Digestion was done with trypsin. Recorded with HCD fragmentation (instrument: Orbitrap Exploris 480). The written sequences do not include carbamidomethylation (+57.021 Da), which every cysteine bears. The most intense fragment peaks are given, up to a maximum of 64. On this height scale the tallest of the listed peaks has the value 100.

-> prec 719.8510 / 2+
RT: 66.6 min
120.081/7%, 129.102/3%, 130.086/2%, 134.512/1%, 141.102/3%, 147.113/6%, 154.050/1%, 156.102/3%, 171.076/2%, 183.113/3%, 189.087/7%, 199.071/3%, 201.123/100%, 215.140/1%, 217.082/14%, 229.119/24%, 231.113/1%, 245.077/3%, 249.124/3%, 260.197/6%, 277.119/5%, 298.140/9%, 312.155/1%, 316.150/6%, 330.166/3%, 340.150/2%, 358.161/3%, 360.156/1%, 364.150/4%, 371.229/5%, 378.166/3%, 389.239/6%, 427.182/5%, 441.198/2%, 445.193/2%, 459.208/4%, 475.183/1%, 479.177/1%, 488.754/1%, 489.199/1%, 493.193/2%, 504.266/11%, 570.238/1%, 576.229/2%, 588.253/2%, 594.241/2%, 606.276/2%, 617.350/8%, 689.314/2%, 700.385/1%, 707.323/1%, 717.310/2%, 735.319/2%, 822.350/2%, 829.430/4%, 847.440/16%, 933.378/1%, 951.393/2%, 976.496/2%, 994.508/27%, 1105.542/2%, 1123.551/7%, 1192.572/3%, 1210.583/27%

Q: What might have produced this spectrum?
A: DISEFETLDELK
How sure: 0.99

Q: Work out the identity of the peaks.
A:
F immonium: 120.081
y1-H2O: 129.102
y1-NH3: 130.086
y1: 147.113
SE-CO internal: 189.087
SE-H2O internal: 199.071
a2: 201.123
TL internal: 215.140
SE internal: 217.082
b2: 229.119
DE internal: 245.077
EF-CO internal: 249.124
y2: 260.197
EF internal: 277.119
b3-H2O: 298.140
ISE-H2O internal: 312.155
b3: 316.150
ISE internal: 330.166
LDE-H2O internal: 340.150
LDE internal: 358.161
FET-H2O internal: 360.156
SEF internal: 364.150
y3-H2O: 371.229
FET internal: 378.166
y3: 389.239
b4-H2O: 427.182
b4: 445.193
ETLD internal: 459.208
y8-H2O++: 488.754
SEFE internal: 493.193
y4: 504.266
y5: 617.350
y6-H2O: 700.385
b7: 822.350
y7-H2O: 829.430
y7: 847.440
y8-H2O: 976.496
y8: 994.508
y9-H2O: 1105.542
y9: 1123.551
y10-H2O: 1192.572
y10: 1210.583

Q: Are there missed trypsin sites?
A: It has none.

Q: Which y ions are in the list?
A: y1, y2, y3, y4, y5, y7, y8, y9 and y10.